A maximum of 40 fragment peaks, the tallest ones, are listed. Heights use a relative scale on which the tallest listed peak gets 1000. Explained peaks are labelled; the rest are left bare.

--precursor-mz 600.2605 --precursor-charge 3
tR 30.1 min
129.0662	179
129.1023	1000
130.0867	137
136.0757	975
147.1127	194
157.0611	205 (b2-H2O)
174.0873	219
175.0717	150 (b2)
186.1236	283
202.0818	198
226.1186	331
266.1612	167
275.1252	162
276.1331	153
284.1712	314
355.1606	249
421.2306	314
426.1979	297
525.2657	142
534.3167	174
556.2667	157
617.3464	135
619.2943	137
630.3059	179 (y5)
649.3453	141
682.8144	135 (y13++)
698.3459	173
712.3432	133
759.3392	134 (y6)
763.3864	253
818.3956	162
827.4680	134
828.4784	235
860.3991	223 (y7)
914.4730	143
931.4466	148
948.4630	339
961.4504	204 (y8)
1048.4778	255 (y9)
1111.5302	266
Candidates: {"SSMEGASTSTTENFGHR": "90%"}
Calculated mass: 1797.7588 Da; Precursor mass error: +0.5 ppm; Backbone bonds with an ion: 7 of 16; Residues whose order the peaks leave open: M3-E4, G5-T8, N13-R17
Likely interfering peptide: NSSYVHGGVDASGKPQEAVYGQNDIHHK, 5+, precursor 599.69. Ions: y1 147.1127, b2 202.0818, y2 284.1712, y3 421.2306, y4 534.3167, y6 763.3864, y8 948.4630, y9 1111.5302

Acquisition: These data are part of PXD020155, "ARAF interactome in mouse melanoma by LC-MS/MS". Organism of origin: Mus musculus. The sample: strain: NRAS-mutated mouse melanoma cells; material: cultured melanoma cells; medium: HAM F-12 with 10% fetal bovine serum; extract: anti-ARAF immunoprecipitation, on-bead tryptic digest. Digestion: trypsin. Fragmentation was carried out by HCD, with Q Exactive HF-X as the instrument.